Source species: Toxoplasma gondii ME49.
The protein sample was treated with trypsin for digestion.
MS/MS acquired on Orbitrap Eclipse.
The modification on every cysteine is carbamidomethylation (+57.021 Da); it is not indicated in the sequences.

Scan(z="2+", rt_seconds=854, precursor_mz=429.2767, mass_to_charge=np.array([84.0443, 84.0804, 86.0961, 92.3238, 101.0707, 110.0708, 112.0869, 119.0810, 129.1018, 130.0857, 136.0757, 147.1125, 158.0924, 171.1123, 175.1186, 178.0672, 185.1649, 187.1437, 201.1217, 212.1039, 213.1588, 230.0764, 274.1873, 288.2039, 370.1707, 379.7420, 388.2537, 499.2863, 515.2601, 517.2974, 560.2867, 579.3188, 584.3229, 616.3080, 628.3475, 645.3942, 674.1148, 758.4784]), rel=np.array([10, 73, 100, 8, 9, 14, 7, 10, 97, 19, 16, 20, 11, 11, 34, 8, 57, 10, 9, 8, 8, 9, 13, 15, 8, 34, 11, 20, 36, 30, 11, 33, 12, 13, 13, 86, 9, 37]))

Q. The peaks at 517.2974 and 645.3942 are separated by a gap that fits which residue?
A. Observed 128.0968, residue mass 128.0950, matched to lysine (K).

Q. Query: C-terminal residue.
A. That is lysine (K).

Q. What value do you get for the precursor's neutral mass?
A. The calculation (m/z − 1.00728) × 2 returns 856.539 Da.

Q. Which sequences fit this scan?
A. VLKEQLK
Reliability: 0.99

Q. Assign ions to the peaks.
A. 84.0443 -> E-H2O immonium, 84.0804 -> K-NH3 immonium, 86.0961 -> L/I immonium, 101.0707 -> Q immonium, 129.1018 -> y1-H2O, 130.0857 -> y1-NH3, 147.1125 -> y1, 185.1649 -> a2, 213.1588 -> b2, 379.7420 -> y6²⁺, 388.2537 -> y3, 499.2863 -> y4-H2O, 517.2974 -> y4, 645.3942 -> y5, 758.4784 -> y6

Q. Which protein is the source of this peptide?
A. Transmembrane protein (TGME49_212300, S8G5E3), residues 316 to 322.

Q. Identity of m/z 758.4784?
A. The ion observed at m/z 758.4784 is y6. It represents the last 6 residues (LKEQLK), charge 1+.

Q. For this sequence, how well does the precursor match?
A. The deviation from the calculated m/z of 429.2764 is +0.7 ppm.

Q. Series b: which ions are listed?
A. b2.